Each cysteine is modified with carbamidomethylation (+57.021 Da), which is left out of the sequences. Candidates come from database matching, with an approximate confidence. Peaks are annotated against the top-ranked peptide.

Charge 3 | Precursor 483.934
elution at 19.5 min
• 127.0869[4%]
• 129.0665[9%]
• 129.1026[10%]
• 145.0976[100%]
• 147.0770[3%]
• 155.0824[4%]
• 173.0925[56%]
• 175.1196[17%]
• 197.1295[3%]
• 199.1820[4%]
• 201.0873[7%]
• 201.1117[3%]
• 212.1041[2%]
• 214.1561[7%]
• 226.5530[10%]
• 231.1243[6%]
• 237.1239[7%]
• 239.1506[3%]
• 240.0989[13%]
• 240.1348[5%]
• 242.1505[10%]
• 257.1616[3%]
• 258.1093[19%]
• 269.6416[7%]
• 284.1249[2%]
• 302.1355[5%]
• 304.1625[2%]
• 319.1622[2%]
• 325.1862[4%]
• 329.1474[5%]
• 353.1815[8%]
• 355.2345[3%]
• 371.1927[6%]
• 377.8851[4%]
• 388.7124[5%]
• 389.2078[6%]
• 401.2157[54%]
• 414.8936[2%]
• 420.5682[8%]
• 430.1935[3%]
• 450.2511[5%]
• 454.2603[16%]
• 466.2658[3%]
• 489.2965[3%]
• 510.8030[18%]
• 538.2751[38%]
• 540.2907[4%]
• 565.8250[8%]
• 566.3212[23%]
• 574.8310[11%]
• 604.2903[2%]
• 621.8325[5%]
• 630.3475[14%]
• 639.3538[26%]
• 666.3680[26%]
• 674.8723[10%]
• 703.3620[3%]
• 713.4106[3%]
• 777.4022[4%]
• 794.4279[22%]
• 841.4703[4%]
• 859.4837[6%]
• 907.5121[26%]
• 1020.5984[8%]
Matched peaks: 175.1196: y1 | 304.1625: y2 | 401.2157: y3 | 201.1117: y3^2 | 538.2751: y4 | 269.6416: y4^2 | 666.3680: y5 | 794.4279: y6 | 907.5121: y7 | 454.2603: y7^2 | 1020.5984: y8 | 510.8030: y8^2 | 574.8310: y9^2 | 639.3538: y10^2 | 674.8723: y11^2 | 450.2511: y11^3 | 173.0925: b2 | 302.1355: b3 | 430.1935: b4 | 777.4022: y6-NH3 | 388.7124: y6-H2O^2 | 389.2078: y6-NH3^2 | 565.8250: y9-H2O^2 | 566.3212: y9-NH3^2 | 630.3475: y10-H2O^2 | 155.0824: b2-H2O | 284.1249: b3-H2O | 145.0976: a2 | 201.0873: internal-AE | 214.1561: internal-QI-CO | 240.0989: internal-EQ-H2O | 242.1505: internal-QI | 257.1616: internal-QK | 258.1093: internal-EQ | 329.1474: internal-AEQ | 353.1815: internal-EQI-H2O | 355.2345: internal-QIL | 371.1927: internal-EQI
Best hit: TAEQILQKHPER, probability 99%
PTMs: none | Molecular formula: C62H104N20O20 | Share of listed intensity explained: 84% | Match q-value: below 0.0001 | Precursor neutral mass: 1448.780 Da | Termini: one end was not made by the enzyme

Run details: This one is from Fervidobacterium pennivorans DSM 9078. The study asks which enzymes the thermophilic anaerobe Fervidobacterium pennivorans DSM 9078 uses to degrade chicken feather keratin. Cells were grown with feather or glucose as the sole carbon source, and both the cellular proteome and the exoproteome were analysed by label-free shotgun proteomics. Recorded for this sample: strain: DSM 9078; genome: CP003260. Digestion enzyme: trypsin. Spectrometer: Orbitrap Exploris 480.